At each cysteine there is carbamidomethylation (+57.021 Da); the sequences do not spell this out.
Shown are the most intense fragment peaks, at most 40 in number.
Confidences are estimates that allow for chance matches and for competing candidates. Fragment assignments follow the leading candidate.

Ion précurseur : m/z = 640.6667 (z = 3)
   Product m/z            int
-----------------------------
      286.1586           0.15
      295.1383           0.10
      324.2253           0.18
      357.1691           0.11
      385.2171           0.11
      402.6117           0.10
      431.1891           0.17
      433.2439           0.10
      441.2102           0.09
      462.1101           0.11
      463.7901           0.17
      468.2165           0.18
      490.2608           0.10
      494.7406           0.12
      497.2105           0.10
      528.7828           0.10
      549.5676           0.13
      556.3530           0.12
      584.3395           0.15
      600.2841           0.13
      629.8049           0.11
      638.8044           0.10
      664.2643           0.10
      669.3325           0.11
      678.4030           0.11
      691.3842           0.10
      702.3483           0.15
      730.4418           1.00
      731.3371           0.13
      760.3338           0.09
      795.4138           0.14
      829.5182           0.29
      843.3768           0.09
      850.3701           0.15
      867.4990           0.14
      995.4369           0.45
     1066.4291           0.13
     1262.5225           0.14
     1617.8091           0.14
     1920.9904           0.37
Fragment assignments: 730.4418 -> y7+; 829.5182 -> y8+; 463.7901 -> y9++; 795.4138 -> y14++; 468.2165 -> b5+; 1617.8091 -> b15+; 584.3395 -> y6-H2O+; 760.3338 -> b7-H2O+
Proposed sequence: SGSVHFYTDPVKAVEGVK
Probability correct: 90%
PTMs: none
Chemical formula: C87H134N22O27
Calculated monoisotopic mass: 1918.9789 Da
Precursor mass error: -0.3 ppm
Cleavages seen: 6 of 17
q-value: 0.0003
Residues the ladder does not order: S1-V4, F6-D9, K12-E15, G16-K18

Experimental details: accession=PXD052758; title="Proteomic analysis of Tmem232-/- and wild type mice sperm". organism=Mus musculus. The sample: material: sperm from caudal epididymis; time: 8 weeks old; multiplexed genotypes: Tmem232 knockout and wild type. The enzyme used for digestion was trypsin. Spectrometer: timsTOF Pro. Note that fragments of known charge are reported as if singly charged.